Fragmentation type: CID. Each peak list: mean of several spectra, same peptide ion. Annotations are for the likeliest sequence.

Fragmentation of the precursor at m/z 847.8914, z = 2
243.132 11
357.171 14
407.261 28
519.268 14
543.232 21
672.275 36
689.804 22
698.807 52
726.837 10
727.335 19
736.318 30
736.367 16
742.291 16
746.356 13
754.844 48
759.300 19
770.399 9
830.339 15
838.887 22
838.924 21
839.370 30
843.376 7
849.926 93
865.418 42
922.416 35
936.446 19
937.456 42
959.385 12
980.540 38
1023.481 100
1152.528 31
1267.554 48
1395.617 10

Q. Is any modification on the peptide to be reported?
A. No modification to report.

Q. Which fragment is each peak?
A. 1023.48 y9, 754.84 y13++, 1267.55 y11, 865.42 y7, 672.28 b6, 1152.53 y10, 839.37 precursor-NH3++, 407.26 y3, 838.89 precursor-H2O++, 689.80 y12-NH3++, 543.23 b5, 936.45 y8, 759.30 b7, 742.29 b7-NH3, 736.37 y6, 830.34 b8, 357.17 int(IQD), 959.39 b9, 243.13 int(EI), 1395.62 y12

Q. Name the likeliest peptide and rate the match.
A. GEIQDESAEDDVFLK
Posterior probability: 0.99

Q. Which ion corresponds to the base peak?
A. It is y9 at m/z 1023.481: the last 9 residues (SAEDDVFLK), charge 1+.